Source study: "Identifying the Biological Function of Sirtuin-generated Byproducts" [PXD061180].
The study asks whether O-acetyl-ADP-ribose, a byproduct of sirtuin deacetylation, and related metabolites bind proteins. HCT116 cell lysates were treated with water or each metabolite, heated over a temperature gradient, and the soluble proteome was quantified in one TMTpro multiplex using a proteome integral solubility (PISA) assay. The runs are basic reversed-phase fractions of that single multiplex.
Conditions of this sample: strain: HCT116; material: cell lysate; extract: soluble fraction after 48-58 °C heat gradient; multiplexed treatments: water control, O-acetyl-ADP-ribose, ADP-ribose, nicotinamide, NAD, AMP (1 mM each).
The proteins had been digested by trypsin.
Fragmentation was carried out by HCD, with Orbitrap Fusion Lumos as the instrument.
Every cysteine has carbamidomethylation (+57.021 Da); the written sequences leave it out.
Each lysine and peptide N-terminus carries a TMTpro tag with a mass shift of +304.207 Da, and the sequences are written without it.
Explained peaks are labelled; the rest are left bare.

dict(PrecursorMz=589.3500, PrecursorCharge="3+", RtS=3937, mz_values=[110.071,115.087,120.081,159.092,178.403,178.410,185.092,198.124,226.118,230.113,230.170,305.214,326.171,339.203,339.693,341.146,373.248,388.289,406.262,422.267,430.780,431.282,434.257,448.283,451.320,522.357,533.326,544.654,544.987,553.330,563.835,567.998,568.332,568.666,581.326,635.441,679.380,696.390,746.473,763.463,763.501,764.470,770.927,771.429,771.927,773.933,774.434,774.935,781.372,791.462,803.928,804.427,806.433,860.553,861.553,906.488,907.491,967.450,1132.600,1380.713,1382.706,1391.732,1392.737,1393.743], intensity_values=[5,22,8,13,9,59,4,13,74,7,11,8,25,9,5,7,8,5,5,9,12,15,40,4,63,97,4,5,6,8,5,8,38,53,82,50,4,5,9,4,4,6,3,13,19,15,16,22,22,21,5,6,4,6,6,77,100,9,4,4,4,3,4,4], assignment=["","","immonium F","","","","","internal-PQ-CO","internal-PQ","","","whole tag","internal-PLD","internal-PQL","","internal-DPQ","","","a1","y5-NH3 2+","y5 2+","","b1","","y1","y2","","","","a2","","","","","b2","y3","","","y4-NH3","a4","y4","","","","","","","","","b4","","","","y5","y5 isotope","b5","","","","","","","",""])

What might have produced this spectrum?
EFPLDPQLAK
How sure: 0.99

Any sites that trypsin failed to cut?
No missed cleavages.

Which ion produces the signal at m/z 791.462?
The ion at m/z 791.462 is b4, corresponding to the first 4 residues (EFPL), charge 1+.

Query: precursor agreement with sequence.
m/z calculated: 589.3496. Resulting error: +0.6 ppm.

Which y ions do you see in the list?
y1, y2, y3, y4 and y5.